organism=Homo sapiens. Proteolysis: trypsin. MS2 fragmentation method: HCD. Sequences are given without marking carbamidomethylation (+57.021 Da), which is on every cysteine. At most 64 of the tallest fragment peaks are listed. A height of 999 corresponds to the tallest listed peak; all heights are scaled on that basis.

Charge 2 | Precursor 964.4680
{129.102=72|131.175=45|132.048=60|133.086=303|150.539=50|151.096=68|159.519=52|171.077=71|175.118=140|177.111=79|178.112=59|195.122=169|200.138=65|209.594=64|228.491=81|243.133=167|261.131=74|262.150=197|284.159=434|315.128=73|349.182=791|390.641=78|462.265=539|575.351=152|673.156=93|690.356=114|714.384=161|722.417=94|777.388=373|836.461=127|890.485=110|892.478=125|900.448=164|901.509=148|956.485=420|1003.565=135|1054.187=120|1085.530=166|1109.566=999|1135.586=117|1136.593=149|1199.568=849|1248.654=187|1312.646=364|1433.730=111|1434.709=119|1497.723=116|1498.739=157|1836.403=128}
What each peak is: 171.08: b2-H2O | 175.12: y1 | 243.13: int. LE | 262.15: y2 | 284.16: b3-H2O | 315.13: int. EGQ | 349.18: y3 | 462.27: y4 | 575.35: y5 | 722.42: y6 | 956.49: y8 | 1085.53: y9 | 1199.57: y10 | 1248.65: y11-CH4SO | 1312.65: y11 | 1433.73: y13-CH4SO | 1497.72: y13 | 1498.74: y13 isotope
Rank 1: STLEGQLNESM(ox)FLLSSR
Assignment confidence: secure, 99%
PTMs: oxidation on M11 | Molecular formula: C81H134N22O30S | Mass error: -7.4 ppm | Bonds covered: 11 of 16 | Source protein: Serine/threonine-protein kinase ULK4 (ULK4, Q96C45) | Protein positions: 348-364 | Neutral mass: 1926.921 Da | Order not fixed by the main ion series: S1-E4, G5-Q6, S10-M11